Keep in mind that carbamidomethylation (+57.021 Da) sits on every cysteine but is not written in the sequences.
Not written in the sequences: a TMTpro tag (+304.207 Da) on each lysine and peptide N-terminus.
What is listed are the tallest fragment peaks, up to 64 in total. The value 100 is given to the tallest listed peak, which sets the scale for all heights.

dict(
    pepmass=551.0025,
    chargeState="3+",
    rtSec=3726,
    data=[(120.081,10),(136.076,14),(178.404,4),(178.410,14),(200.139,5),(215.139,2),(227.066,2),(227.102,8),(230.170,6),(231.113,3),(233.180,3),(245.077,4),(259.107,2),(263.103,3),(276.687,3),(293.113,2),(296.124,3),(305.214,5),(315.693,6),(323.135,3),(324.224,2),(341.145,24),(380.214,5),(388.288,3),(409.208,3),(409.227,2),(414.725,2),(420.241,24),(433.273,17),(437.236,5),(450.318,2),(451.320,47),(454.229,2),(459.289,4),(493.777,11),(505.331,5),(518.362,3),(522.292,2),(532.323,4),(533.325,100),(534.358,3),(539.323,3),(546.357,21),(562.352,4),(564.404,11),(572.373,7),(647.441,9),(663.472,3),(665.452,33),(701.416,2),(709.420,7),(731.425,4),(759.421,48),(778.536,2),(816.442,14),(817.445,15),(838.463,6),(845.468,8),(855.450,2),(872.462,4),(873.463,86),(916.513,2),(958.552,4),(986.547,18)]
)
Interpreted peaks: {"533.325": "b2", "873.463": "b5", "759.421": "b4", "451.320": "y1", "665.452": "y3", "420.241": "b1", "341.145": "int PEN", "986.547": "b6", "647.441": "y3-18", "227.102": "int PE", "845.468": "a5", "305.214": "tag ion", "505.331": "a2", "731.425": "a4", "958.552": "a6", "323.135": "int PEN-18", "534.358": "y2-18", "276.687": "y2(2+)", "778.536": "y4", "454.229": "int LPEN", "855.450": "b5-18", "324.224": "y3-18(2+)", "215.139": "int LT"}
Ranked matches:
1. DLPENLLTK (99%)
Modified residues: only the fixed ones
Calculated monoisotopic mass: 1649.9849 Da
Mass error: +0.5 ppm
Matched intensity: 65%
Cleavages seen: 7 of 8
Protein: RalA-binding protein 1 (RALBP1, Q15311)
Protein positions: 273-281
Taxon: Homo sapiens
Observed mass: 1649.986 Da
Residues the ladder does not order: P3-E4

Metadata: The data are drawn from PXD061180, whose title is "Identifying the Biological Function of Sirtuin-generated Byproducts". Taxonomy: Homo sapiens. Sample conditions: strain: HCT116; material: cell lysate; extract: soluble fraction after 48-58 °C heat gradient; multiplexed treatments: water control, O-acetyl-ADP-ribose, ADP-ribose, nicotinamide, NAD, AMP (1 mM each). For digestion, trypsin was used. For these measurements the instrument was Orbitrap Fusion Lumos and fragmentation was done by HCD.